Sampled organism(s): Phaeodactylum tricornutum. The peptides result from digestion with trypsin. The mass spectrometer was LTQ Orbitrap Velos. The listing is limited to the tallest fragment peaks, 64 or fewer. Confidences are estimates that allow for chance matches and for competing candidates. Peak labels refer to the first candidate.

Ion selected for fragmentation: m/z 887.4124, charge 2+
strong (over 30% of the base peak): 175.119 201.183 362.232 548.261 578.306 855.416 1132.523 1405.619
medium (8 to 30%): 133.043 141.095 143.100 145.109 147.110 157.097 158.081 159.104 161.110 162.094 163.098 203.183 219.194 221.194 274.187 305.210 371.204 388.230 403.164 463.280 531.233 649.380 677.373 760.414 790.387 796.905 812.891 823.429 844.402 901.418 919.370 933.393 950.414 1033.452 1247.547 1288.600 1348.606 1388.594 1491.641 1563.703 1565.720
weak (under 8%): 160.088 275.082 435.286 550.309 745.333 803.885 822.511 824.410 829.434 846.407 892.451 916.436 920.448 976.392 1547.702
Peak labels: y(1) +R = 175.12 | y(2) +V = 274.19 | y(3) +N = 388.23 | y(4) +C(cam) = 548.26 | y(6) +IE = 790.39 | y(7) +C(cam) = 950.41 | b(1) +(itraq8)-G = 362.23 | b(2) +T = 463.28 | b(3) +D = 578.31 | b(4) +V = 677.37 | b(5) +M(ox) = 824.41 | y(3)-NH3 = 371.20 | y(4)-NH3 = 531.23 | y(7)-NH3 = 933.39 | y(8)-CH4SO = 1033.45 | y(9)-CH4SO = 1132.52 | y(10)-CH4SO = 1247.55 | b(5)-CH4SO = 760.41 | b(6)-CH4SO = 920.45 | a(2) = 435.29 | a(3) = 550.31 | a(4) = 649.38 | prec-CH4SO^2 = 855.42 | internal-C(cam)IE = 403.16 | imm. C(cam) = 133.04 | whole tag = 305.21
Rank 1: (itraq8)-GTDVM(ox)C(cam)IEC(cam)NVR, 0.99
Modifications: an iTRAQ 8-plex tag on the N-terminus, oxidation on M5, carbamidomethylation on C6 and carbamidomethylation on C9
Molecular formula: C63[13C]7H120N21[15N]O25S3
Matched intensity: 49%
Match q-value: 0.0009
Protein: Carbamoyl phosphate synthase arginine-specific large chain (PHATRDRAFT_24195, B7GEG8)
Species: Phaeodactylum tricornutum
Precursor neutral mass: 1772.810 Da
Residues whose order the peaks leave open: I7-E8